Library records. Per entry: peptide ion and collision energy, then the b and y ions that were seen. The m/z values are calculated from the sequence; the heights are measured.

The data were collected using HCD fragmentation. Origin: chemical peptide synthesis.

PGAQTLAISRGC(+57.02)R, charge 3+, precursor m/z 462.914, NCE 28
155.081	94	b2
175.119	25	y1
226.119	67	b3
354.177	31	b4
392.171	9	y3
410.216	26	y7^2
455.225	10	b5
466.758	63	y8^2
517.282	209	y9^2
581.311	189	y10^2
616.830	317	y11^2
645.341	999	y12^2

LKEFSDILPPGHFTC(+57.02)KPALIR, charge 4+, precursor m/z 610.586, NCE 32
175.119	58	y1
233.162	22	y6^3
242.186	42	b2
285.192	57	y5^2
360.682	17	b6^2
371.229	36	b3
466.255	24	y12^3
472.324	27	y4
498.606	254	y13^3
553.313	15	y9^2
569.377	142	y5
605.329	43	b5
621.842	46	y10^2
650.353	68	y11^2
690.372	37	y18^3
697.472	15	y6
698.880	325	y12^2
720.356	157	b6
747.406	999	y13^2
803.948	52	y14^2
833.440	223	b7
857.503	19	y7
946.524	62	b8
958.550	42	y8
1105.619	33	y9

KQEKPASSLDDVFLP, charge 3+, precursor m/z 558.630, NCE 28
116.071	999	y1
229.155	134	y2
386.203	56	b3
514.298	61	b4
542.785	45	b10^2
600.299	315	b11^2
649.833	652	b12^2
682.388	29	b6
709.364	75	y13^2
723.367	565	b13^2
769.420	23	b7
779.909	254	b14^2
1298.659	28	b12

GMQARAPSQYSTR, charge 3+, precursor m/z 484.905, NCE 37
175.119	446	y1
189.069	115	b2
276.167	90	y2
317.128	24	b3
363.199	264	y3
419.706	67	y7^2
526.262	413	y4
533.275	121	y9^2
544.266	84	b5
568.794	599	y10^2
615.303	242	b6
632.823	999	y11^2
654.321	105	y5
741.353	170	y6
799.388	30	b8
838.405	317	y7
909.442	164	y8

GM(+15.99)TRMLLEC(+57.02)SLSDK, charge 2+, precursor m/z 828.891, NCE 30
147.113	794	y1
262.140	553	y2
349.172	999	y3
462.256	216	y4
549.288	226	y5
698.325	76	b12^2
706.337	181	b6
819.422	303	b7
838.361	233	y7
948.464	343	b8
951.445	225	y8
1064.529	79	y9
1108.495	157	b9
1195.527	318	b10
1195.570	318	y10
1308.611	199	b11
1395.643	109	b12
1510.670	167	b13

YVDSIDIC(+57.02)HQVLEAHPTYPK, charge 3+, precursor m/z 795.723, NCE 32
147.113	105	y1
244.166	308	y2
263.139	553	b2
378.166	197	b3
407.229	111	y3
465.198	128	b4
605.329	671	y5
710.373	118	y12^2
722.350	32	b12^2
742.388	143	y6
786.872	46	b13^2
790.388	235	y13^2
806.393	38	b7
813.425	170	y7
846.930	183	y14^2
904.443	365	y15^2
942.468	178	y8
960.985	135	y16^2
989.970	49	b17^2
1004.501	339	y17^2
1055.552	225	y9
1062.015	999	y18^2
1111.549	188	y19^2
1154.620	146	y10
1282.679	109	y11
1419.738	57	y12

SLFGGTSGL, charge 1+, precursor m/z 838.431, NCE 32
132.102	218	y1
189.123	339	y2
201.123	999	b2
276.155	868	y3
348.192	291	b3
377.203	326	y4
405.213	135	b4
462.235	162	b5
491.246	360	y6
563.282	135	b6
638.314	438	y7
650.314	38	b7
707.336	42	b8

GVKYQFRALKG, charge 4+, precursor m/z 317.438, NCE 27
157.097	104	b2
204.134	384	y2
317.218	999	y3
346.216	234	y6^2
370.885	290	y9^3
410.245	198	y7^2
491.777	508	y8^2
555.825	225	y9^2
691.425	169	y6

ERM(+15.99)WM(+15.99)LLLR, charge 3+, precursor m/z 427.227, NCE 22
175.119	79	y1
201.147	31	y3^2
217.097	8	b3^2
257.689	46	y4^2
286.151	10	b2
288.203	390	y2
310.136	50	b4^2
331.207	63	y5^2
383.654	271	b5^2
401.287	711	y3
424.247	26	y6^2
433.186	49	b3
440.196	68	b6^2
496.738	15	b7^2
497.764	17	y7^2
514.371	999	y4
575.815	38	y8^2
661.407	112	y5
766.301	86	b5
879.385	49	b6

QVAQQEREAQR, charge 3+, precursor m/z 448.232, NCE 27
175.119	36	y1
228.134	29	b2
299.171	33	b3
394.704	113	y6^2
458.733	471	y7^2
503.257	27	y4
522.763	268	y8^2
558.281	999	y9^2
607.815	117	y10^2

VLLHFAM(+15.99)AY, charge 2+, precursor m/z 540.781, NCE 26
182.081	999	y1
213.160	140	b2
253.118	520	y2
400.154	61	y3
414.725	518	b7^2
450.244	205	b8^2
463.303	63	b4
491.247	18	y8^2
610.371	73	b5
618.259	25	y5
681.408	337	b6
755.318	55	y6
828.444	727	b7
868.402	212	y7
899.481	787	b8
981.486	75	y8

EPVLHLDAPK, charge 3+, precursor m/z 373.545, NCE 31
147.113	213	y1
227.103	64	b2
244.166	318	y2
315.203	247	y3
340.690	999	y6^2
397.232	541	y7^2
430.230	185	y4
446.766	212	y8^2
495.293	31	y9^2
543.314	414	y5
680.373	281	y6
793.457	74	y7